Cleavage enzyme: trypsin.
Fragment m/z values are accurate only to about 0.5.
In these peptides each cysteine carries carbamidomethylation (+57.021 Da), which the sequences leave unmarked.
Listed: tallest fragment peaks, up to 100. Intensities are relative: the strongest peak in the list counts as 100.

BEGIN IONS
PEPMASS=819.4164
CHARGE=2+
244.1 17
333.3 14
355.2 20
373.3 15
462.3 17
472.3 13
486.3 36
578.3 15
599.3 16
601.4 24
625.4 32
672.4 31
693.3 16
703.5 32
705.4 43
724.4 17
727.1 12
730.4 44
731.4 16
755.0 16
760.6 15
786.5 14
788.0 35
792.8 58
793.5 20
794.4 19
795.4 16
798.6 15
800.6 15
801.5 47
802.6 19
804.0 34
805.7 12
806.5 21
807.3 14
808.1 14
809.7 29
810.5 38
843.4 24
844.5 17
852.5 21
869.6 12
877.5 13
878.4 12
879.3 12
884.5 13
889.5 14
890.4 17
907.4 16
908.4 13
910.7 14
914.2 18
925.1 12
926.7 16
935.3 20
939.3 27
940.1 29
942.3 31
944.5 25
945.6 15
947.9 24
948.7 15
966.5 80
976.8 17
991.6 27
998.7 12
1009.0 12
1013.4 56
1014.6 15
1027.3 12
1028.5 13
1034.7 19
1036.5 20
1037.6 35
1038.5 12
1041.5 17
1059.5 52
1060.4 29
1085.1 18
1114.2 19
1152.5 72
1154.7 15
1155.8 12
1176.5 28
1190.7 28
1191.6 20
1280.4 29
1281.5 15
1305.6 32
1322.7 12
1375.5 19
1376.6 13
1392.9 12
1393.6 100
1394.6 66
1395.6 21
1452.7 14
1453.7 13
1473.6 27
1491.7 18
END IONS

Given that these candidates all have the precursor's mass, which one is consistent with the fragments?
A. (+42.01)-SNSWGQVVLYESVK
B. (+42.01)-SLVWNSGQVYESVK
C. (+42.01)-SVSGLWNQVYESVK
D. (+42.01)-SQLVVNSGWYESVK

Answer: C
The b and y ions that match come to 12 for A, 14 for B, 20 for C and 9 for D.

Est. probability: 90%
Ions assigned:
966.5	y8
1152.5	y9
1013.4	b9
705.4	y12++
810.5	precursor-H2O++
486.3	b5
625.4	y5
1305.6	b11
672.4	b6
1176.5	b10
1473.6	b13-H2O
852.5	y7
355.2	b4-H2O
1491.7	b13
724.4	y6
462.3	y4
755.0	y13++
373.3	b4
1014.6	b9 isotope
333.3	y3
786.5	b7
1322.7	y11